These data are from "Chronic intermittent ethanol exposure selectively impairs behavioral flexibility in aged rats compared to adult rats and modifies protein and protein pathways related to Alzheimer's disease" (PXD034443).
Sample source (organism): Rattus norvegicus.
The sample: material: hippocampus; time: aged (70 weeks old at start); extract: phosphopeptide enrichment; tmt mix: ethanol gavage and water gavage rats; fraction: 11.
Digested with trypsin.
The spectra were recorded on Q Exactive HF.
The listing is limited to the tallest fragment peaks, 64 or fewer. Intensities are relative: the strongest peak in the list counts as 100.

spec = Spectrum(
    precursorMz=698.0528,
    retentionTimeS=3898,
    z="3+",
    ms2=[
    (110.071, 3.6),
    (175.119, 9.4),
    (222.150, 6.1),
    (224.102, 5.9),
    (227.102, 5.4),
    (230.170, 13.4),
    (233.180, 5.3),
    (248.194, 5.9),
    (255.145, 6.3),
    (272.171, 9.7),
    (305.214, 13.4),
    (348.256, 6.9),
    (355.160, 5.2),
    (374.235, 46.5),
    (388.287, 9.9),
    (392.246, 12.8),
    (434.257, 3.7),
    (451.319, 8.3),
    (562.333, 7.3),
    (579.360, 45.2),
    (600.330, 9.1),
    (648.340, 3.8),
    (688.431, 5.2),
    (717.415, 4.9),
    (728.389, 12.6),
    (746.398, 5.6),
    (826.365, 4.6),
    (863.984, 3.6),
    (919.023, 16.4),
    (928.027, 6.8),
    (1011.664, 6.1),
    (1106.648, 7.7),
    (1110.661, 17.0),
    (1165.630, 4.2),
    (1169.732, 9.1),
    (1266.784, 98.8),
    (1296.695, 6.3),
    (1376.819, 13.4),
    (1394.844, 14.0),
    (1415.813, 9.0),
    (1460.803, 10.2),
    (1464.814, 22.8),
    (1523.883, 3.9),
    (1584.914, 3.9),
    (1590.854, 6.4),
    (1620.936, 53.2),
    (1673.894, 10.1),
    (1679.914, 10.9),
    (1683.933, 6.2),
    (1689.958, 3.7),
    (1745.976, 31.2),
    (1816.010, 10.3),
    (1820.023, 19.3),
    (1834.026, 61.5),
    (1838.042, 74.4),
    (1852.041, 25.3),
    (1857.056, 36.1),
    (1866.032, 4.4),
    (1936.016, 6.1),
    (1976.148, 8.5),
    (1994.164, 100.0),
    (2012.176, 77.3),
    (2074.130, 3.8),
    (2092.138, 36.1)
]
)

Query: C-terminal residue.
Arginine, written R.

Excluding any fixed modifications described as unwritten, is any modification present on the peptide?
Yes, it has a TMTpro tag on the N-terminus, phosphorylation on S1 and a TMTpro tag on K8.

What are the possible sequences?
[+304.2071]-S[+79.9663]PEQPGTK[+304.2071]PPLPR, 99%

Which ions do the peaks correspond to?
175.12 → y1
255.15 → y2-NH3
272.17 → y2
305.21 → intact tag
355.16 → internal-PEQ
562.33 → y5-NH3
579.36 → y5
600.33 → b3-H3PO4
688.43 → internal-PGTK[+304.2071]
728.39 → b4-H3PO4
826.37 → b4
1011.66 → y6
1169.73 → y8
1266.78 → y9
1376.82 → y10-H2O
1394.84 → y10
1415.81 → b8-H3PO4
1523.88 → y11
1620.94 → y12
2092.14 → parent

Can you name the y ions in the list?
y1, y2, y5, y6, y8, y9, y10, y11 and y12.

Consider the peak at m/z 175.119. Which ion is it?
m/z 175.119 is y1: the last residue (R), charge 1+.